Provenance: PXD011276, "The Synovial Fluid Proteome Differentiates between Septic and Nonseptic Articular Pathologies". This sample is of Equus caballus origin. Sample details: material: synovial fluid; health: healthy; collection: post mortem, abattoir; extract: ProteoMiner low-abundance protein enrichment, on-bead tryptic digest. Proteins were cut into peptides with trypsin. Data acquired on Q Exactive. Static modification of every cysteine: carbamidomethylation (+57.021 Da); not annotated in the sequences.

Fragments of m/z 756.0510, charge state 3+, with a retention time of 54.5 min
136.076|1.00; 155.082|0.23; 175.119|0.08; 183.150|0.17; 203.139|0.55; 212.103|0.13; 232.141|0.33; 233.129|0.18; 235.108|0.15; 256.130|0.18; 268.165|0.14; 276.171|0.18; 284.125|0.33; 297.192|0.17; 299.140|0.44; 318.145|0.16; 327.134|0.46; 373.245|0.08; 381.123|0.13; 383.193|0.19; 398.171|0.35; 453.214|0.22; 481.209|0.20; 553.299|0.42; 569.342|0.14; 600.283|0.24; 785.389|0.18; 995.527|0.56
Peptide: YYALICYGPGLPISTLHDGR
How sure: 90%
Modifications: only the fixed ones; Calculated monoisotopic mass: 2265.1252 Da; Error: +2.6 ppm; Intensity explained: 57%; Bonds covered: 6 of 19; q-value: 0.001; Protein match: Fibroblast activation protein alpha (FAP, A0A3Q2HB68); Position in protein: 489-508; Observed mass: 2265.131 Da; Order taken from the database: L4-L11, P12-I13, S14-D18
Annotation: {"y1": 175.119, "y2": 232.141, "y7": 785.389, "y9": 995.527, "b2": 327.134, "b3": 398.171, "a2": 299.140, "int(GP)": 155.082, "int(GPG)": 212.103, "int(YA)": 235.108, "int(PGL)": 268.165, "int(YGP)": 318.145, "int(CYG)": 381.123, "immonium Y": 136.076}